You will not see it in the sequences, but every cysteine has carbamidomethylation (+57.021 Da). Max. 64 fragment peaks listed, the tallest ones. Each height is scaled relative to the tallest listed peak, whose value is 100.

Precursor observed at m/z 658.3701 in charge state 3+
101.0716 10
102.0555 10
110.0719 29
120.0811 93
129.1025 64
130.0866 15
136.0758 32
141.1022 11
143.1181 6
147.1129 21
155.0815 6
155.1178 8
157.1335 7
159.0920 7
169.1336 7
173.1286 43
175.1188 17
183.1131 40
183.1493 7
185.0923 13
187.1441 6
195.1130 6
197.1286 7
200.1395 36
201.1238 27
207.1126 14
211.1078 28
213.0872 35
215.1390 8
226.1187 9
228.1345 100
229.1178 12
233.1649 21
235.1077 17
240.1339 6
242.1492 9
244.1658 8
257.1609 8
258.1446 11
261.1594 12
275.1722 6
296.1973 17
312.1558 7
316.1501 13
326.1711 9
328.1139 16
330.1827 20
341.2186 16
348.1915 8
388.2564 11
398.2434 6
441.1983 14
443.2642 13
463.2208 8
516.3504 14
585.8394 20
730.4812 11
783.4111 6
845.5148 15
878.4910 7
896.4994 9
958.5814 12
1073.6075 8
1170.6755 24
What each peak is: 101.0716: imm Q; 120.0811: imm F; 129.1025: y1-H2O; 130.0866: y1-NH3; 147.1129: y1; 200.1395: a2; 211.1078: b2-NH3; 228.1345: b2; 257.1609: y2-H2O; 258.1446: y2-NH3; 275.1722: y2; 316.1501: internal SLD; 326.1711: internal LDP; 328.1139: internal DPD; 330.1827: internal LFS-H2O; 341.2186: b3; 348.1915: internal LFS; 388.2564: y3; 441.1983: internal LDPD; 463.2208: internal FSLD; 516.3504: y4; 585.8394: y10^2; 730.4812: y6; 845.5148: y7; 1073.6075: y9; 1170.6755: y10
Peptide: LNLFSLDPDIDTLKLQK [0.99]
Mods: none | Elemental formula: C90H149N21O28 | Monoisotopic mass: 1972.0881 Da | Mass error: +0.2 ppm | Bond coverage: 10 of 16 | Source protein: Dedicator of cytokinesis protein 10 (DOCK10, Q96BY6) | Position in protein: 357-373 | Organism: Homo sapiens | Precursor neutral mass: 1972.088 Da

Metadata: Species sampled: Homo sapiens. Protease: trypsin. Fragmentation used: HCD.